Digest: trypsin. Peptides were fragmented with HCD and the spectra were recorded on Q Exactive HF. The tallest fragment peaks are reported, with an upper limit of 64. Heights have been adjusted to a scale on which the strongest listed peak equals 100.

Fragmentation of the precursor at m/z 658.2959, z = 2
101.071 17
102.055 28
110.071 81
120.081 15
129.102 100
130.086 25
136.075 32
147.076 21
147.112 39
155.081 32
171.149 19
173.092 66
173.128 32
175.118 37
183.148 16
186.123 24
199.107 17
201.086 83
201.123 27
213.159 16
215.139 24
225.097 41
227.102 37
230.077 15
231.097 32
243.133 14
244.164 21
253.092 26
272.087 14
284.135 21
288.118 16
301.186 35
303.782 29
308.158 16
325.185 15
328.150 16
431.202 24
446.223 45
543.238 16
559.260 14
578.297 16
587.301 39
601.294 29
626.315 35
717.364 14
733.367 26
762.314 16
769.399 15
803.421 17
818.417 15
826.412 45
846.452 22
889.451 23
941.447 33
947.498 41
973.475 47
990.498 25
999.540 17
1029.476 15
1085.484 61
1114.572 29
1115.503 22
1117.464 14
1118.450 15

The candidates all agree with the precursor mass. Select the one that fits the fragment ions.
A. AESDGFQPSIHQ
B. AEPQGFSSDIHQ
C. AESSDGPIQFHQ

The answer is C.

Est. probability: 99%
What each peak is: imm. Q = 101.071 | imm. E = 102.055 | imm. H = 110.071 | imm. F = 120.081 | y1 = 147.076 | a2 = 173.092 | b2 = 201.086 | y2 = 284.135 | b3 = 288.118 | y3 = 431.202 | y4 = 559.260 | y6 = 769.399 | y7 = 826.412 | y8 = 941.447 | y10 = 1115.503